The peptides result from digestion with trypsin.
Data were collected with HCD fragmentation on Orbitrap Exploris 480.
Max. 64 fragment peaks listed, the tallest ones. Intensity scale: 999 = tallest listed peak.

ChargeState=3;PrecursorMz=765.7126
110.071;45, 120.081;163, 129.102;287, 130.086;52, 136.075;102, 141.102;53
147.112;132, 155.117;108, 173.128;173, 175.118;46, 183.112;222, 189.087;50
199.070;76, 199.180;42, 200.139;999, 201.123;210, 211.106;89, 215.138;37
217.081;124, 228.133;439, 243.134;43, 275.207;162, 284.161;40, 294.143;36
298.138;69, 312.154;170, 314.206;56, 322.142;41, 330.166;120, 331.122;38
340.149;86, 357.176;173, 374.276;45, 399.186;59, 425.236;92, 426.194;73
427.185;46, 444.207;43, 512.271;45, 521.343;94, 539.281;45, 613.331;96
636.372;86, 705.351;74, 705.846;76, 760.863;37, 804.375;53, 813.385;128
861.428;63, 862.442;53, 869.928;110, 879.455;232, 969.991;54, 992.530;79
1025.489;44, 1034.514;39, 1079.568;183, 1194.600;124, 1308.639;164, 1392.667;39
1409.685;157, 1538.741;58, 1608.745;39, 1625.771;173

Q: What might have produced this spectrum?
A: NLESLLSETNDSINEDFVKK (99%)

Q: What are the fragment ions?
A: 147.112 (y1), 275.207 (y2), 374.276 (y3), 521.343 (y4), 636.372 (y5), 879.455 (y7), 992.530 (y8), 1079.568 (y9), 1194.600 (y10), 1308.639 (y11), 1409.685 (y12), 705.351 (y12^2+), 1538.741 (y13), 1625.771 (y14), 813.385 (y14^2+), 869.928 (y15^2+), 969.991 (y17^2+), 1034.514 (y18^2+), 228.133 (b2), 357.176 (b3), 444.207 (b4), 129.102 (y1-18), 130.086 (y1-17), 862.442 (y7-17), 1392.667 (y12-17), 760.863 (y13-18^2+), 1608.745 (y14-17), 804.375 (y14-18^2+), 1025.489 (y18-18^2+), 211.106 (b2-17), 340.149 (b3-17), 426.194 (b4-18), 427.185 (b4-17), 539.281 (b5-18), 200.139 (a2), 173.128 (int. SL-28), 183.112 (int. SL-18), 189.087 (int. ES-28), 199.070 (int. ES-18), 201.123 (int. SL), 215.138 (int. LE-28), 217.081 (int. ES), 243.134 (int. LE), 312.154 (int. LES-18), 314.206 (int. SLL), 330.166 (int. LES), 331.122 (int. TND), 120.081 (imm F), 705.846 (y12^2+ iso1)

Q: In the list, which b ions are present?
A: b2, b3 and b4.

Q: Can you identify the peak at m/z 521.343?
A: The ion observed at m/z 521.343 is y4. It represents the last 4 residues (FVKK), charge 1+.